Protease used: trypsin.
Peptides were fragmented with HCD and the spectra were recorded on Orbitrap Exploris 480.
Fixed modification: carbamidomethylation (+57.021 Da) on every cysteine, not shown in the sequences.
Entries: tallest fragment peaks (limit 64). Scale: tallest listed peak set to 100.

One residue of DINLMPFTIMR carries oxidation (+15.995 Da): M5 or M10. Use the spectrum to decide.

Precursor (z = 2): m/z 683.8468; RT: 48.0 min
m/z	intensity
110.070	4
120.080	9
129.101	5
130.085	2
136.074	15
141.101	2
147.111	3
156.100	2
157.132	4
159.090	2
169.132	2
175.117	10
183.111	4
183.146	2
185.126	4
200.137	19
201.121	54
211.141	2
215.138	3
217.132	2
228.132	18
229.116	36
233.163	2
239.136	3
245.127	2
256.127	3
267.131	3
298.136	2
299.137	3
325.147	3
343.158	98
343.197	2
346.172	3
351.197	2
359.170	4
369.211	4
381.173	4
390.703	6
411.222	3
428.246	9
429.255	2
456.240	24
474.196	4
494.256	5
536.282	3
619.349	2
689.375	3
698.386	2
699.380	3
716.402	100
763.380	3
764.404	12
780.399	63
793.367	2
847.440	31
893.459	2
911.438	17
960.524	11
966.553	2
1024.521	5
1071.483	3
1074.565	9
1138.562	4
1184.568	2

The modification resides on M10; written in full, DINLMPFTIM(+15.99)R. M10, not M5, is consistent with y6 2+ at 390.703, y4 at 536.282 and y6 at 780.399.

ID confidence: firm
Annotation: 120.08 = Imm-F, 175.12 = y1, 200.14 = internal IN-CO, 201.12 = a2, 215.14 = internal TI, 217.13 = internal PF-CO, 228.13 = internal IN, 229.12 = b2, 245.13 = internal PF, 325.15 = b3-H2O, 343.16 = b3, 346.17 = internal PFT, 359.17 = internal NLM, 390.70 = y6 2+, 428.25 = a4, 456.24 = b4, 536.28 = y4, 619.35 = y5-CH4SO, 716.40 = y6-CH4SO, 763.38 = y6-NH3, 780.40 = y6, 847.44 = y7-CH4SO, 911.44 = y7, 960.52 = y8-CH4SO, 1024.52 = y8, 1074.57 = y9-CH4SO, 1138.56 = y9